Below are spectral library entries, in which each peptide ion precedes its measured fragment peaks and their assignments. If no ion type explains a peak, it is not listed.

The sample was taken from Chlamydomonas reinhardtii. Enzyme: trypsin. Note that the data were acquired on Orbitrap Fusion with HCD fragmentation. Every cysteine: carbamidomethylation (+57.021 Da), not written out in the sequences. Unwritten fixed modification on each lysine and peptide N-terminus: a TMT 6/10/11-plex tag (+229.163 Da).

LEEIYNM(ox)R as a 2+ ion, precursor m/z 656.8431
136.076 11 imm(Y)
175.119 25 y1
230.170 38 whole tag
315.260 12 a1
343.254 17 b1
472.299 20 b2
601.343 54 b3
624.844 999 p-CH4SO++
647.838 13 p-H2O++
648.344 24 y5-CH4SO
686.431 18 a4
714.425 50 b4
849.496 14 a5
877.488 34 b5
906.434 29 y7-CH4SO
963.539 22 a6
991.534 32 b6
1074.565 12 b7-CH4SO
Est. probability: 0.99

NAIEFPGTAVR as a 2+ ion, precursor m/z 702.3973
120.081 102 imm(F)
158.092 63 y1-NH3
175.119 483 y1
230.170 442 whole tag
238.119 109 int. PGT-H2O
256.130 49 int. PGT
257.161 88 y2-NH3
316.217 75 a1
327.166 89 int. PGTA
328.202 61 y3-NH3
344.213 410 b1
345.222 54 y3
387.255 164 a2
415.251 429 b2
426.235 47 int. PGTAV
500.339 81 a3
528.336 391 b3
583.322 156 y6-NH3
600.348 367 y6
629.384 90 a4
657.379 889 b4
693.393 291 p-H2O++
693.887 583 p-NH3++
730.392 85 y7-NH3
747.417 598 y7
776.452 120 a5
804.447 999 b5
858.449 52 y8-H2O
876.459 455 y8
958.522 93 b7
989.543 420 y9
1041.563 51 b8-H2O
1059.569 143 b8
1060.578 462 y10
1112.593 59 b9-H2O
1130.605 222 b9
1229.667 187 b10
Est. probability: 0.99

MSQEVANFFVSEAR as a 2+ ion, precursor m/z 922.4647
120.080 209 imm(F)
158.092 97 y1-NH3
175.119 394 y1
229.129 106 y2-NH3
230.170 999 whole tag
246.156 485 y2
333.216 241 a1
361.211 465 b1
448.242 281 b2
462.232 141 y4
561.299 135 y5
576.302 251 b3
677.348 198 a4
705.347 634 b4
708.372 129 y6
804.421 408 b5
855.442 153 y7
875.458 395 b6
913.461 557 p-H2O++
969.479 151 y8
989.491 476 b7
1040.517 447 y9
1136.557 478 b8
1139.584 357 y10
1268.637 252 y11
1283.633 181 b9
1396.688 208 y12
1483.716 481 y13
Est. probability: 0.99

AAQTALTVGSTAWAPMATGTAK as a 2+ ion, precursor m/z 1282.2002
230.171 405 whole tag
372.243 217 b2
376.281 223 y1
601.349 224 b4
672.384 351 b5
706.424 209 y5
785.475 578 b6
868.504 276 b7-H2O
886.530 369 b7
985.595 177 b8
1005.560 999 y8
1042.614 331 b9
1076.600 495 y9
1273.686 205 p-NH3++
1301.744 232 b12
Est. probability: 0.99

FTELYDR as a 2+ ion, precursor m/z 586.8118
112.087 58 imm(R-NH3)
120.081 16 imm(F)
136.076 231 imm(Y)
158.093 111 y1-NH3
175.119 999 y1
230.170 285 whole tag
231.098 29 int. TE
251.103 16 int. YD-CO
273.119 148 y2-NH3
279.097 42 int. YD
290.147 32 y2
344.182 22 int. TEL
349.244 101 a1
377.239 170 b1
436.184 101 y3-NH3
450.294 16 a2
453.209 47 y3
478.286 99 b2
549.270 27 y4-NH3
566.295 297 y4
577.806 131 p-H2O++
579.337 108 a3
589.323 21 b3-H2O
607.330 603 b3
692.417 68 a4
695.337 61 y5
702.407 29 b4-H2O
720.415 586 b4
796.385 290 y6
855.485 49 a5
883.480 239 b5
998.504 859 b6
Est. probability: 0.99

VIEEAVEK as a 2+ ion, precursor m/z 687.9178
230.170 999 whole tag
301.244 403 a1
329.239 844 b1
376.276 510 y1
414.329 70 a2
442.323 400 b2
505.319 368 y2
543.373 41 a3
571.366 386 b3
604.388 282 y3
672.419 99 a4
675.426 445 y4
678.910 293 p-H2O++
700.409 485 b4
743.453 43 a5
771.447 453 b5
786.451 36 y5-H2O
804.469 433 y5
842.521 44 a6
870.516 387 b6
915.498 55 y6-H2O
933.513 571 y6
999.556 359 b7
1046.595 937 y7
Est. probability: 0.99